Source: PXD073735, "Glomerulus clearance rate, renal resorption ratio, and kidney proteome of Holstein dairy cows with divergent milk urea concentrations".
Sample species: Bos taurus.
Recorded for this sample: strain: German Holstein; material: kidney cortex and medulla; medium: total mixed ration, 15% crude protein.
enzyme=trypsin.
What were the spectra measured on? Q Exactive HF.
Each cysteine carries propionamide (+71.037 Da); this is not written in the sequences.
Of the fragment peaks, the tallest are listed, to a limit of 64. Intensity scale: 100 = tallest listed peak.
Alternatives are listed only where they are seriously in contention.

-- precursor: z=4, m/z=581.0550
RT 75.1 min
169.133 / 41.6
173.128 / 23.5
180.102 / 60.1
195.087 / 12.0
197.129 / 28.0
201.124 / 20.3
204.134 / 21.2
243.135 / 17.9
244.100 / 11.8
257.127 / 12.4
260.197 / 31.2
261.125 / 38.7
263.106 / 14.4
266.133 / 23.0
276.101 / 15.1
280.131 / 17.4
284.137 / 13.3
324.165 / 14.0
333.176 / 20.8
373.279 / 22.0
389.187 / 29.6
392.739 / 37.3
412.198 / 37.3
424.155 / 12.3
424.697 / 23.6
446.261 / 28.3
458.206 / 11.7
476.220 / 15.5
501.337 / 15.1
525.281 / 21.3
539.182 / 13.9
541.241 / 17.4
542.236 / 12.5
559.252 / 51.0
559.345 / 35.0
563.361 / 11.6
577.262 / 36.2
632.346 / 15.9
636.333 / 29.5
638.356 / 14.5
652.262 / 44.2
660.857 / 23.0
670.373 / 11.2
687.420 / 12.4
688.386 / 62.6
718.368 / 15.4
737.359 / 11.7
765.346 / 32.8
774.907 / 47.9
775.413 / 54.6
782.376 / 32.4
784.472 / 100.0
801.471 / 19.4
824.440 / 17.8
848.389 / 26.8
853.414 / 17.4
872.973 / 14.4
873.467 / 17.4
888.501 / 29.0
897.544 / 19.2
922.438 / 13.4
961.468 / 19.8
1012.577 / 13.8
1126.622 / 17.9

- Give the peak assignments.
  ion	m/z
y2	260.197
y3	373.279
y4	501.337
y5	687.420
y6	784.472
y6^2	392.739
y7	897.544
y8	1012.577
y9	1126.622
y10^2	632.346
y11^2	660.857
y12^2	718.368
y13^2	774.907
y14^2	824.440
y15^2	872.973
b2	261.125
b3	389.187
b4	476.220
b5	577.262
b2-CH4SO	197.129
b4-H2O	458.206
b5-H2O	559.252
int. PWQ	412.198
int. DGHN	424.155
int. LPWQ	525.281
y13^2 isotope	775.413

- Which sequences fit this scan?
    LM[Oxidation]QSTPVIDGHNDLPWQLLK, probability 99%

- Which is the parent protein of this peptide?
  Dipeptidase 1 (DPEP1, Q3SZM7), residues 26 to 45.

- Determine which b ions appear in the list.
  b2, b3, b4 and b5.

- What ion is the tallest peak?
  mz=784.472; ion=y6; description=the last 6 residues (PWQLLK), charge 1+